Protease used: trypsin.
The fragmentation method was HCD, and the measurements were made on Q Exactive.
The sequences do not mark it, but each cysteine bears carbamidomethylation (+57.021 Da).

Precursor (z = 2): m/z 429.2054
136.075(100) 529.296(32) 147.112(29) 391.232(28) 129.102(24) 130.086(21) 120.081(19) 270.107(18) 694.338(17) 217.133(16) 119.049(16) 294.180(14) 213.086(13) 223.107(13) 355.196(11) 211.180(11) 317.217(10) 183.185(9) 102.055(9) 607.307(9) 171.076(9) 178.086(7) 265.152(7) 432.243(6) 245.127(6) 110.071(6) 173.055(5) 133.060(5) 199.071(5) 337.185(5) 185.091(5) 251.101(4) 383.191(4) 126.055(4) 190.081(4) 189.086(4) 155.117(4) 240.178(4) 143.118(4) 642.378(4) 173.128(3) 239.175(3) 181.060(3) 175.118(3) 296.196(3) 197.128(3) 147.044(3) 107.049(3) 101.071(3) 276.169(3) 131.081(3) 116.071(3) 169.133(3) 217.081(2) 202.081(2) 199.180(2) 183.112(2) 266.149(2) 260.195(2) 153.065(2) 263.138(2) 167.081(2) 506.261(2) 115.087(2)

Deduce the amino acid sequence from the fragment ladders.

The precursor is at m/z 429.2054, its charge is 2+, and its neutral mass is 856.396 Da.

The y series is read from the C-terminus and starts from water plus a proton (19.018):
y1 147.112: +128.094 = K
y2 294.180: +147.068 = F
y3 391.232: +97.052 = P
y4 506.261: +115.029 = D
y5 607.307: +101.046 = T
y6 694.338: +87.031 = S
Last y -> MH+ (whole peptide): 163.07 = Y

Match: YSTDPFK, calculated mass 856.397 Da.

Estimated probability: 99%
Peaks accounted for:
m/z 136.075: imm Y
m/z 147.112: y1
m/z 391.232: y3
m/z 129.102: y1-H2O
m/z 130.086: y1-NH3
m/z 120.081: imm F
m/z 694.338: y6
m/z 217.133: internal PF-CO
m/z 294.180: y2
m/z 213.086: internal DP
m/z 223.107: a2
m/z 607.307: y5
m/z 171.076: internal ST-H2O
m/z 245.127: internal PF
m/z 199.071: internal TD-H2O
m/z 185.091: internal DP-CO
m/z 251.101: b2
m/z 189.086: internal ST
m/z 276.169: y2-H2O
m/z 217.081: internal TD
m/z 506.261: y4